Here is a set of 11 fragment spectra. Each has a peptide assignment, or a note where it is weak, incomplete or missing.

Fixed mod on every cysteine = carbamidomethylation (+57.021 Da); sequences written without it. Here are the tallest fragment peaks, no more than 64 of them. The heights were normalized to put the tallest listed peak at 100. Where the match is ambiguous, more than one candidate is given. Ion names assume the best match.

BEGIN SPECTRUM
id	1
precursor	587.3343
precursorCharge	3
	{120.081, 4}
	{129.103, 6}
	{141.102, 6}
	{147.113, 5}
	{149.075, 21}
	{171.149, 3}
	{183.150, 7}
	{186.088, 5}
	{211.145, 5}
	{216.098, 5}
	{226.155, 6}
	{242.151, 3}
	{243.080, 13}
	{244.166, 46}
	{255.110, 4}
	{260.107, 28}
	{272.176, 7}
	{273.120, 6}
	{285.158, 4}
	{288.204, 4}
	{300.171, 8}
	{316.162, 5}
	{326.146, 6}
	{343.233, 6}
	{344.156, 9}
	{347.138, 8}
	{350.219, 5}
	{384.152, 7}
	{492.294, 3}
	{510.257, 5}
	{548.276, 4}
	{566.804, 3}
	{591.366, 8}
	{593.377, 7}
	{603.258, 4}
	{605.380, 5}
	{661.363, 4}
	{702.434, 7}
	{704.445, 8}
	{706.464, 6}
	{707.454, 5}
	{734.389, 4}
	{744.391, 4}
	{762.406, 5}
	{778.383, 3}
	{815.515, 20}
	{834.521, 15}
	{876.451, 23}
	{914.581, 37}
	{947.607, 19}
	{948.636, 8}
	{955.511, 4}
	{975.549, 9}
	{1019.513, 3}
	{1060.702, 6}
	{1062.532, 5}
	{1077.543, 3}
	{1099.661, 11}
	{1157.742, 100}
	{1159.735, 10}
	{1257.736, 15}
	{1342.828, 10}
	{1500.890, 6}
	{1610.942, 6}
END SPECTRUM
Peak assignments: y10 = 1157.74, y2 = 244.17, b2 = 260.11, y8 = 947.61, y7 = 834.52, b2-NH3 = 243.08, y13 = 1342.83, int. QSAG = 344.16, b3 = 347.14, y5 = 593.38, int. PIIQLH = 702.43, int. PI-CO = 183.15, y1-H2O = 129.10, y6 = 706.46, y3 = 343.23, int. SAGG = 273.12, y2-H2O = 226.16, y9 = 1060.70, y15 = 1500.89, y16-H2O = 1610.94, y1 = 147.11, int. HLV = 350.22, int. AGG = 186.09, int. PI = 211.15, int. QS = 216.10, b7 = 603.26, int. IQLH = 492.29, int. IQ = 242.15
Match: MQSAGGAPIIQLHLVPK, probability 99%
Modifications: none
Mass error: -0.2 ppm
Backbone bonds with an ion: 12 of 16
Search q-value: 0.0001
Protein match: Phosphopantothenate--cysteine ligase (LOC113493400, A0A7E5VFV2)

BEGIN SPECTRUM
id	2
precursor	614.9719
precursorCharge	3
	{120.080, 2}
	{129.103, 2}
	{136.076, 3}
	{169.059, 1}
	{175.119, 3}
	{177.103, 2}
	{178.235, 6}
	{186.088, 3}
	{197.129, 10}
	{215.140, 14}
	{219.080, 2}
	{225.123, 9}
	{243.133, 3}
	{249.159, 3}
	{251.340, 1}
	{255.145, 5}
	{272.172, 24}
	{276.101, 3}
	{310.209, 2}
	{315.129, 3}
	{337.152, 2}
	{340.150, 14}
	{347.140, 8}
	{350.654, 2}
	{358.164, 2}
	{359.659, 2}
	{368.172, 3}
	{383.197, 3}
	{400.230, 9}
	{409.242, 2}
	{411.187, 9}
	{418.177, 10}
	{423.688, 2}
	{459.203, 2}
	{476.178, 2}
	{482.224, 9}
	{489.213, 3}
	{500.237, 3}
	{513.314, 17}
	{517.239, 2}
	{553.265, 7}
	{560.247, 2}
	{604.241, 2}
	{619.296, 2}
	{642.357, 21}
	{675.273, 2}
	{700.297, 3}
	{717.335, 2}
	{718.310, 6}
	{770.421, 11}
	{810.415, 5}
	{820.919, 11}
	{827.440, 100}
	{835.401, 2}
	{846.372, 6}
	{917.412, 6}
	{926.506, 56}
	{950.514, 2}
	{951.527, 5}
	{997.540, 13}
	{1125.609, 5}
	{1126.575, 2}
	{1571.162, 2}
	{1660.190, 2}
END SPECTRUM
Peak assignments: y7 = 827.44, y8 = 926.51, y2 = 272.17, y5 = 642.36, y4 = 513.31, a2 = 215.14, b3-H2O = 340.15, y9 = 997.54, y6 = 770.42, int. AAM(+15.99)Q = 418.18, y3 = 400.23, b5-H2O = 482.22, b2-H2O = 225.12, b4-H2O = 411.19, int. AM(+15.99)Q = 347.14, b6-H2O = 553.27, b8 = 846.37, b7 = 718.31, b9 = 917.41, y7-NH3 = 810.42, y10 = 1125.61, y2-NH3 = 255.15, int. GQ = 186.09, b2 = 243.13, y3-NH3 = 383.20, int. GQE = 315.13, y1 = 175.12, b5 = 500.24, b7-H2O = 700.30, int. M(+15.99)Q = 276.10, int. AM(+15.99) = 219.08, b3 = 358.16
Match: ELDAAAM(+15.99)QAVGQELQPR, probability 99%
Modifications: oxidation on M7
Mass error: -0.2 ppm
Backbone bonds with an ion: 13 of 16
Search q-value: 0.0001
Protein match: Talin-1 isoform X1 (LOC113499982, A0A7E5W6Y1)

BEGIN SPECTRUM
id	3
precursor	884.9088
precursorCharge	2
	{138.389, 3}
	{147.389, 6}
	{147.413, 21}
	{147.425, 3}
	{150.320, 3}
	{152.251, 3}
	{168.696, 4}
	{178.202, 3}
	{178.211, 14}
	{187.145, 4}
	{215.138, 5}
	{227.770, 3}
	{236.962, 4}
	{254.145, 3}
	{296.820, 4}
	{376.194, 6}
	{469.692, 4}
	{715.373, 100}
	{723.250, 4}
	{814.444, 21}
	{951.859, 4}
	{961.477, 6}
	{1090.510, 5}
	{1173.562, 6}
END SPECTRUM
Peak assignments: y6 = 715.37, y7 = 814.44, y10-CH4SO = 1173.56, y3 = 376.19, y8 = 961.48, b2 = 215.14, y9 = 1090.51, a2 = 187.15
Match: LTTTDM(+15.99)EM(+15.99)VPLENSR, probability 90%
Modifications: oxidation on M6 and oxidation on M8
Mass error: +0.6 ppm
Backbone bonds with an ion: 6 of 14
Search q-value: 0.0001
Protein match: Leucine-rich PPR motif-containing protein, mitochondrial (LOC113497831, A0A7E5VYJ3)

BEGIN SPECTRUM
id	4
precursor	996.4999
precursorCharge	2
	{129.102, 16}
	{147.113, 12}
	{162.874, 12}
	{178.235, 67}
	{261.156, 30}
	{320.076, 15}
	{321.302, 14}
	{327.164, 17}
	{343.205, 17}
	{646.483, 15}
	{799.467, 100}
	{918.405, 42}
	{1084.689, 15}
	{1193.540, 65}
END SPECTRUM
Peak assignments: y7 = 799.47, b10 = 1193.54, b8 = 918.41, y2 = 261.16, b3-H2O = 327.16, y1-H2O = 129.10, y1 = 147.11
Match: KTDDESIEFQPTQLVNK, probability 90%
Modifications: none
Mass error: +0.2 ppm
Backbone bonds with an ion: 4 of 16
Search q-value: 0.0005

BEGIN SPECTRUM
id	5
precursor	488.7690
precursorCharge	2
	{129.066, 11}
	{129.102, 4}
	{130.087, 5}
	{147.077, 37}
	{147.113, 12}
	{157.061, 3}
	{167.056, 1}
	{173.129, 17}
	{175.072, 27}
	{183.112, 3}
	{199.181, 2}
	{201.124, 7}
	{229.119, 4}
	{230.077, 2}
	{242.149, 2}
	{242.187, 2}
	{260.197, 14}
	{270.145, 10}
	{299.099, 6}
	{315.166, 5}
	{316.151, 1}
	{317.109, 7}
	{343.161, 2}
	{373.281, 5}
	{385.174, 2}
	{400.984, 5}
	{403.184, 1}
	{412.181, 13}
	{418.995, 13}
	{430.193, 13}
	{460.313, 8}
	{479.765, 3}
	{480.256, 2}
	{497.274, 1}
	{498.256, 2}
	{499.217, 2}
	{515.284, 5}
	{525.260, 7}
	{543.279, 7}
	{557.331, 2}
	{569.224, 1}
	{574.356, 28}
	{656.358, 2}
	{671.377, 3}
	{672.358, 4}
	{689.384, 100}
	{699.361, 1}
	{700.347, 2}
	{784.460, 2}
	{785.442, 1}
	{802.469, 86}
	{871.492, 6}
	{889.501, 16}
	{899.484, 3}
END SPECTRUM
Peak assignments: y6 = 689.38, y7 = 802.47, a2 = 147.08, y5 = 574.36, b2 = 175.07, int. SL-CO = 173.13, y8 = 889.50, y2 = 260.20, int. SLDN = 430.19, y1 = 147.11, b3-H2O = 270.15, y4 = 460.31, int. SL = 201.12, int. DNS = 317.11, y8-H2O = 871.49, int. DNS-H2O = 299.10, y1-NH3 = 130.09, y3 = 373.28, int. NSL = 315.17, y1-H2O = 129.10, int. LD = 229.12, y6-NH3 = 672.36, int. SL-H2O = 183.11, b2-H2O = 157.06, y6-H2O = 671.38, parent-H2O++ = 479.77, b4-H2O = 385.17, parent-NH3++ = 480.26, int. LDN = 343.16, int. DN = 230.08, y2-H2O = 242.19, y5-NH3 = 557.33, y7-H2O = 784.46, b5-H2O = 499.22, b4 = 403.18, y7-NH3 = 785.44, int. SLD = 316.15
Match: SSLDNSLLK, probability 99%
Modifications: none
Mass error: -0.2 ppm
Backbone bonds with an ion: 8 of 8
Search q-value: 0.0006

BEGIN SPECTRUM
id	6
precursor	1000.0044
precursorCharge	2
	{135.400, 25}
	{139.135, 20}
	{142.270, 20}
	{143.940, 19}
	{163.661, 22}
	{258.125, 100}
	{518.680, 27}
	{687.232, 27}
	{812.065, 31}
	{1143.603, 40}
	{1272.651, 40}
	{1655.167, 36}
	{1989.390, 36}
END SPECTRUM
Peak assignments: b2 = 258.13, y11 = 1143.60, y12 = 1272.65
Match: WAIENLEAAAHAYALNNK, probability 60%

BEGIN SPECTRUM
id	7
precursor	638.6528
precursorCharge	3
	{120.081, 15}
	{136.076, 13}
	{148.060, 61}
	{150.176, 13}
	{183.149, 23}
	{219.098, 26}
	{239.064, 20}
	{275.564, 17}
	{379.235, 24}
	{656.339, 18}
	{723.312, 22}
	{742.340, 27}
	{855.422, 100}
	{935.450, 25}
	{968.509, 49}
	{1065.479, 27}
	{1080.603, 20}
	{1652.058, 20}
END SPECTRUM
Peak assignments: b8 = 855.42, y1 = 148.06, b9 = 968.51, b7 = 742.34, y2 = 219.10
Match: KDNPSEALIQSEQIAAAE, probability 90%
Modifications: none
Mass error: -0.6 ppm
Backbone bonds with an ion: 5 of 17
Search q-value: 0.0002

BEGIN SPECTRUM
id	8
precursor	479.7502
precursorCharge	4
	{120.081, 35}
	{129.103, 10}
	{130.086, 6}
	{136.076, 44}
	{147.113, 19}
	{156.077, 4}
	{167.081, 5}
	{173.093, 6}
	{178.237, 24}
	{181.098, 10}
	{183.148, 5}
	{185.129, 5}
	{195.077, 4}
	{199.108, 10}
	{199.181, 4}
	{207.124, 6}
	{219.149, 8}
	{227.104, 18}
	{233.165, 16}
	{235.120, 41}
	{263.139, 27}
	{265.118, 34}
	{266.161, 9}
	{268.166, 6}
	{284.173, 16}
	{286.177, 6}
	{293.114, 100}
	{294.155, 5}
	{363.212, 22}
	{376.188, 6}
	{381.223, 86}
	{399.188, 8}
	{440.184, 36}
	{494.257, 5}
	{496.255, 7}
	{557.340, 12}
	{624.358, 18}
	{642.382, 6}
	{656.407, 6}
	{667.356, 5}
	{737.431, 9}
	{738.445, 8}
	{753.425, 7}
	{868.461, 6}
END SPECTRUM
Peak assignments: b2 = 293.11, y3 = 381.22, Imm-Y = 136.08, int. PH = 235.12, b3 = 440.18, Imm-F = 120.08, a2 = 265.12, y3-H2O = 363.21, y1 = 147.11, int. PE = 227.10, y5 = 624.36, y2 = 284.17, int. PE-CO = 199.11, y1-H2O = 129.10, y6 = 737.43, y2-H2O = 266.16, int. PETA = 399.19, y4 = 496.26, int. TAL = 286.18, y1-NH3 = 130.09, int. TAL-H2O = 268.17, int. TA = 173.09, int. PH-CO = 207.12, y15-NH3++ = 868.46, int. FID = 376.19, int. AL = 185.13
Match: YEFIDPETALIKDPHK, probability 99%
Modifications: none
Mass error: -0.5 ppm
Backbone bonds with an ion: 8 of 15
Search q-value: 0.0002
Protein match: Uncharacterized protein LOC113494126 isoform X1 (LOC113494126, A0A7E5VIJ3)

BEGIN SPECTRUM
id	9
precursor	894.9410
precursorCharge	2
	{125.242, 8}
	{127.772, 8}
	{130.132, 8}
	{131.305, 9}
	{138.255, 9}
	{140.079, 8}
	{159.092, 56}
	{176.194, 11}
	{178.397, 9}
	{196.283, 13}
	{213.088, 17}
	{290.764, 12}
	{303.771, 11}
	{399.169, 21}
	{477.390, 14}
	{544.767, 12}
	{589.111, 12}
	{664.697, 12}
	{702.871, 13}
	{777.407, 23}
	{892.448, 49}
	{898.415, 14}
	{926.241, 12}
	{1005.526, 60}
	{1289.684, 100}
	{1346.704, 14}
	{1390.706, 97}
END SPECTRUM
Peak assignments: y13 = 1289.68, y14 = 1390.71, y9 = 1005.53, Imm-W = 159.09, y8 = 892.45, y7 = 777.41, b3 = 399.17, b2 = 213.09
Match: DPWTGGGILDSLSDTVR, probability 90%
Modifications: none
Mass error: -0.9 ppm
Backbone bonds with an ion: 6 of 16
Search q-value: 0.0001
Protein match: Lysosomal Pro-X carboxypeptidase (LOC113501510, A0A7E5WDH8)

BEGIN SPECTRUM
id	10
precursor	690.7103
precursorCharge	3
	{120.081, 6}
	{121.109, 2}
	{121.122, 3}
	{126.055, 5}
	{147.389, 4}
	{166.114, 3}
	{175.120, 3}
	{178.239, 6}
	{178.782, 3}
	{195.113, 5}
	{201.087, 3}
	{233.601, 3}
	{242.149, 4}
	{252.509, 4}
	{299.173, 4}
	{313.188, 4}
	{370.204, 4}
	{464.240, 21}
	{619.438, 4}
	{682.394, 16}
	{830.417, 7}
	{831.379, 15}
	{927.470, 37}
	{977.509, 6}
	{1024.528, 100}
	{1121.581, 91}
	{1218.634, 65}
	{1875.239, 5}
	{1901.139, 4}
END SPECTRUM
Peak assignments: y9 = 1024.53, y10 = 1121.58, y11 = 1218.63, y8 = 927.47, y8++ = 464.24, b8 = 682.39, y7 = 830.42, y20-NH3++ = 977.51, int. PP = 195.11, int. ALAG = 313.19, b3 = 299.17, b4 = 370.20, int. QL = 242.15, y1 = 175.12
Match: VAQAALAGVAPPPPPDAMQLR, probability 90%
Modifications: none
Mass error: -0.1 ppm
Backbone bonds with an ion: 9 of 20
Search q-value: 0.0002

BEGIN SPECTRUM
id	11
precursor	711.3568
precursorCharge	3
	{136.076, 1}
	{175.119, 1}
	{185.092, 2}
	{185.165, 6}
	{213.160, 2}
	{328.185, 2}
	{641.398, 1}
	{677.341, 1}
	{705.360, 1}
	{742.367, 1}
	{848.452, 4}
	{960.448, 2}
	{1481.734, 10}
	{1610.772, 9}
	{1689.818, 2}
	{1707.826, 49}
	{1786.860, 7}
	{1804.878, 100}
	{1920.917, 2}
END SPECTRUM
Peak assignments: y16 = 1804.88, y15 = 1707.83, y13 = 1481.73, y14 = 1610.77, y16-H2O = 1786.86, a2 = 185.17, y6 = 848.45, y15-H2O = 1689.82, b2 = 213.16, int. PS = 185.09, b3 = 328.19, y17++ = 960.45, parent-H2O+++ = 705.36, Imm-Y = 136.08, y1 = 175.12, y11++ = 677.34
Match: VLDPPEGAAVYGDRWFPSR, probability 90%
Modifications: none
Mass error: -0.1 ppm
Backbone bonds with an ion: 8 of 18
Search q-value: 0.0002
Protein match: Uncharacterized protein LOC113495595 isoform X1 (LOC113495595, A0A7E5VPD6)

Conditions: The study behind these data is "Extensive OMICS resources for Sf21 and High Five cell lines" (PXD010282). Species listed for the study: Spodoptera frugiperda and Trichoplusia ni. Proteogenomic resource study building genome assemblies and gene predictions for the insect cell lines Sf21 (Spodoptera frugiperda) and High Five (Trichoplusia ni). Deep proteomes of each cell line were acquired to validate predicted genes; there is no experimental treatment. Cleavage enzyme: trypsin. Charge deconvolution was applied to those fragments whose charge was readable.